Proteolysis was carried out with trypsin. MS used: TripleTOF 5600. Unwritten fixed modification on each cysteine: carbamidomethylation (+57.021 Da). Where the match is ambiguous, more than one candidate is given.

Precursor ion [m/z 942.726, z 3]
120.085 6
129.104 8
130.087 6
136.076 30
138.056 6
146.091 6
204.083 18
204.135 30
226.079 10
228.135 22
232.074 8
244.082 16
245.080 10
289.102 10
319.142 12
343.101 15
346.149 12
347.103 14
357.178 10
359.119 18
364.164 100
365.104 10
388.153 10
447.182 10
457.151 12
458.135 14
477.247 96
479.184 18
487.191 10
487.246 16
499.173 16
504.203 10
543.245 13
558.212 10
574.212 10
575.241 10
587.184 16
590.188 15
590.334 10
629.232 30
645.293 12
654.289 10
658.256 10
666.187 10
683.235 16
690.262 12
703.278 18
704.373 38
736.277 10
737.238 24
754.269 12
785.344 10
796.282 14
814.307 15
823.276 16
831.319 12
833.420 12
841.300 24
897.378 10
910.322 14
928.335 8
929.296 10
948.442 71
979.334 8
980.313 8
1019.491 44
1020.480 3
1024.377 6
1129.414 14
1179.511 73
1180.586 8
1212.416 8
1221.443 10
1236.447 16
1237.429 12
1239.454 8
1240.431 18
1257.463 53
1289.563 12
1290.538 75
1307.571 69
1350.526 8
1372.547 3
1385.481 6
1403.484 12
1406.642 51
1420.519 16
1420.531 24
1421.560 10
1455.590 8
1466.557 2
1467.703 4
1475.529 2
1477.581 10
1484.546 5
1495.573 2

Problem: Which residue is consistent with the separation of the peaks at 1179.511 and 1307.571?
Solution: The peaks are 128.060 apart, matching glutamine (Q) with residue mass 128.059.

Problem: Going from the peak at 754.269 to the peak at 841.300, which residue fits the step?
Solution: Peak-to-peak difference 87.031; matches serine (S), residue mass 87.032.

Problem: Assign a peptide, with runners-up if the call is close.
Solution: FGNCGM[Oxidation]ASSSNQYVQCADENILCGK
Confidence in the match: 0.99

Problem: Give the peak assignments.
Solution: y(2) +GK at 204.135, y(3) +C at 364.164, y(4) +L at 477.247, y(5) +I at 590.334, y(6) +N at 704.373, y(7) +E at 833.420, y(8) +D at 948.442, y(9) +A at 1019.491, y(10) +C at 1179.511, y(11) +Q at 1307.571, y(11)^2 at 654.289, y(12) +V at 1406.642, y(13)^2 +Y at 785.344, b(3) +FGN at 319.142, b(6) +CGM[Oxidation] at 683.235, b(7) +A at 754.269, b(8) +S at 841.300, b(9) +S at 928.335, b(11) +SN at 1129.414, b(12) +Q at 1257.463, b(13) +Y at 1420.531, y(1)-H2O at 129.104, y(1)-NH3 at 130.087, y(11)-H2O at 1289.563, y(11)-NH3 at 1290.538, y(11)-H2O^2 at 645.293, b(7)-NH3 at 737.238, b(8)-H2O at 823.276, b(9)-H2O at 910.322, b(12)-H2O at 1239.454, b(12)-NH3 at 1240.431, b(13)-NH3 at 1403.484, b(14)-CH4SO at 1455.590, internal-VQ at 228.135, internal-CA at 232.074, internal-CAD at 347.103, internal-ENI at 357.178, internal-DEN at 359.119, immonium Y at 136.076